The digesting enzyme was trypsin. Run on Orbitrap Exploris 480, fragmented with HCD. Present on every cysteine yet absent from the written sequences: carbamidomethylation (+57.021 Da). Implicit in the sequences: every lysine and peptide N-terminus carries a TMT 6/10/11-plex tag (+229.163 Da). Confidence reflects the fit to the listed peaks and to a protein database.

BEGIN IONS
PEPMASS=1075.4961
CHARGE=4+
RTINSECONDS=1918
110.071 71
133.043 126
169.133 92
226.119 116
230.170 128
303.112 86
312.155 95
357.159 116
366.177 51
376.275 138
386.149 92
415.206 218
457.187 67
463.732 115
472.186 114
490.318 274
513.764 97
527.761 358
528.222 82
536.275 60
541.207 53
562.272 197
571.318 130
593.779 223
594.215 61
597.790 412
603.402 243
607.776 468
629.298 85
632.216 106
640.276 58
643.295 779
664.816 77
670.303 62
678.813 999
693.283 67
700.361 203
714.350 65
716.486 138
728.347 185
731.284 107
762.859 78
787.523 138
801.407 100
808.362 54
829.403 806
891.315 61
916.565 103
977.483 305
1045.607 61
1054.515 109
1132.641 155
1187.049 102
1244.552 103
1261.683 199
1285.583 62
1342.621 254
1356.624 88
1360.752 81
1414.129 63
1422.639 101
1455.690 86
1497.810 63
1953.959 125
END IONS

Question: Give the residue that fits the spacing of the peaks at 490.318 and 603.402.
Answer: The difference is 113.084, which corresponds to leucine or isoleucine (L/I), residue mass 113.084.

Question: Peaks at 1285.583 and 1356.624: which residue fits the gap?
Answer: The difference is 71.041, which corresponds to alanine (A), residue mass 71.037.

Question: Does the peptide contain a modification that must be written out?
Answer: No modifications to list.

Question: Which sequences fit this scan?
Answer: GFHEEPQCAAVCPVDCCVPDEDHVESEEALLNK, confident, 99%

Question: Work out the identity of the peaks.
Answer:
- imm H, 110.071
- imm C(cam), 133.043
- int. PQ, 226.119
- whole tag, 230.170
- int. CAA, 303.112
- int. PVD, 312.155
- int. VCP, 357.159
- int. HVE, 366.177
- y1, 376.275
- int. PQC, 386.149
- b5^2, 415.206
- int. PQCA, 457.187
- b6^2, 463.732
- int. CPVD, 472.186
- y2, 490.318
- b7^2, 527.761
- int. PQCAA, 528.222
- b3, 571.318
- int. PDEDH, 594.215
- y3, 603.402
- b8^2, 607.776
- int. PVDCC, 632.216
- b9^2, 643.295
- b10-NH3^2, 670.303
- b10^2, 678.813
- int. PDEDHV, 693.283
- b4, 700.361
- y4, 716.486
- b11^2, 728.347
- int. PVDCCV, 731.284
- y5, 787.523
- a5, 801.407
- b12^2, 808.362
- b5, 829.403
- y6, 916.565
- y15^2, 977.483
- y7, 1045.607
- b7, 1054.515
- y8, 1132.641
- y18^2, 1187.049
- y19^2, 1244.552
- y9, 1261.683
- b9, 1285.583
- y21^2, 1342.621
- b10, 1356.624
- y10, 1360.752
- y22-NH3^2, 1414.129
- y22^2, 1422.639
- b11, 1455.690
- y11, 1497.810
- y15, 1953.959

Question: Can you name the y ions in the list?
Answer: y1, y2, y3, y4, y5, y6, y7, y8, y9, y10, y11, y15, y18, y19, y21 and y22.

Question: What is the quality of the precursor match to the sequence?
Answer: Expected m/z 1075.4930; deviation +2.9 ppm.